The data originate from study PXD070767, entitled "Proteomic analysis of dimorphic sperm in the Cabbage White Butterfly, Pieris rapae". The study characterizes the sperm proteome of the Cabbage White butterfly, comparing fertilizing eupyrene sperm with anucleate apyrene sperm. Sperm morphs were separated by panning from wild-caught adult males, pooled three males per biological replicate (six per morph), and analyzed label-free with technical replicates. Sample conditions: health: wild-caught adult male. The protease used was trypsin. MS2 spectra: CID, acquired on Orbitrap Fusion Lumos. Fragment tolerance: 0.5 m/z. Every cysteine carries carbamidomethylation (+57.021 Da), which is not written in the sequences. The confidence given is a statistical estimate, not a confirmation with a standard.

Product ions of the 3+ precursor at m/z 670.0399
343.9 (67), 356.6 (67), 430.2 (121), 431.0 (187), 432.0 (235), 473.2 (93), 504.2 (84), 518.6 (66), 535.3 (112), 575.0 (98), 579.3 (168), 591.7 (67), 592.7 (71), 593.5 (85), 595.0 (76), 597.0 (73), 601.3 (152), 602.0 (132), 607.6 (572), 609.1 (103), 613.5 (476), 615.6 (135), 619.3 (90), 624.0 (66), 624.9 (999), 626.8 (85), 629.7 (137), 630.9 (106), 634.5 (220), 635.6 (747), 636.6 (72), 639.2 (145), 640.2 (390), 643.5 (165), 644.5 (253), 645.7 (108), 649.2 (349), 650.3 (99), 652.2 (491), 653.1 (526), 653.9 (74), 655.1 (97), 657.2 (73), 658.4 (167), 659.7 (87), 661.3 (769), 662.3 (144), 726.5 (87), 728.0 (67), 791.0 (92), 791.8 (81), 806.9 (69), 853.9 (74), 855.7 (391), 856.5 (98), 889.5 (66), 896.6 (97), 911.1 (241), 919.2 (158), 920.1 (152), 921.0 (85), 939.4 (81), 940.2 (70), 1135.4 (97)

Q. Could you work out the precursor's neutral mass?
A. The neutral mass is 2007.098 Da, from (m/z − 1.00728) × 3.

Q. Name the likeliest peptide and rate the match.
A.
* GLQEELRLPLEEKPTQK [0.99]

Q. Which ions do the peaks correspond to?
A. 430.2 [y(7)++], 473.2 [y(4)], 518.6 [b(9)++], 535.3 [y(9)++], 601.3 [y(5)], 613.5 [y(15)+++], 630.9 [b(11)-H2O++], 640.2 [b(11)++], 726.5 [y(12)++], 791.0 [y(13)++], 855.7 [y(14)++], 939.4 [b(8)]

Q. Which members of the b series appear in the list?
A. b8, b9 and b11.

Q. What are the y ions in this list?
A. y4, y5, y7, y9, y12, y13, y14 and y15.